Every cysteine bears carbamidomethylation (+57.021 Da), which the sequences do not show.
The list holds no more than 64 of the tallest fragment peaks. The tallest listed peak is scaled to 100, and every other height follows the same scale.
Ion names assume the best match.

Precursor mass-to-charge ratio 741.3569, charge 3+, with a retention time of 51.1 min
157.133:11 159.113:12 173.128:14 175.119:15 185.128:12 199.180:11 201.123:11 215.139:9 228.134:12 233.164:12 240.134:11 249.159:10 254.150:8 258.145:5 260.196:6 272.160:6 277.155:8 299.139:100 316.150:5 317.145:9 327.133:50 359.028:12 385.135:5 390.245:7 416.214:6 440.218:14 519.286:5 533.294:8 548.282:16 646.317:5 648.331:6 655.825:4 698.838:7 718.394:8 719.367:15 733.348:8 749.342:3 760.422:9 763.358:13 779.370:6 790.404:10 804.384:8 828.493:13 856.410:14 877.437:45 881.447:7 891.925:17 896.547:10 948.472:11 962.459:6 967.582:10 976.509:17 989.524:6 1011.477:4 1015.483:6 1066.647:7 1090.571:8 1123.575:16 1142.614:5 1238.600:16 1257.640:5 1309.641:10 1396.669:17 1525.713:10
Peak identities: 390.25 [y3+ +SRK], 519.29 [y4+ +E], 648.33 [y5+ +E], 719.37 [y6+ +A], 790.40 [y7+ +A], 877.44 [y8+ +S], 976.51 [y9+ +V], 1123.58 [y10+ +F], 1238.60 [y11+ +D], 1309.64 [y12+ +A], 1396.67 [y13+ +S], 698.84 [y13++], 1525.71 [y14+ +E], 763.36 [y14++], 856.41 [y16++ +SV], 891.93 [y17++ +A], 948.47 [y18++ +L], 327.13 [b2+ +YY], 440.22 [b3+ +L], 646.32 [y12-H2O++], 804.38 [y15-NH3++], 299.14 [a2+], 157.13 [int(LA-CO)], 185.13 [int(LA)], 240.13 [int(ASV-H2O)], 249.16 [int(YL-CO)], 254.15 [int(LAS-H2O)], 258.15 [int(ASV)], 272.16 [int(LAS)], 277.16 [int(YL)], 316.15 [int(SVE)]
Likeliest peptide: YYLASVESADFVSAAEESRK - 99%
Elemental formula: C98H148N24O35
Monoisotopic mass: 2221.0539 Da
Intensity explained: 63%
Measured neutral mass: 2221.049 Da

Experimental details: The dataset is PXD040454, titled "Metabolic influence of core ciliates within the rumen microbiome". Derived from Capra hircus. The sample: material: rumen fluid. Cleavage enzyme: trypsin. The measurements were made on Q Exactive HF.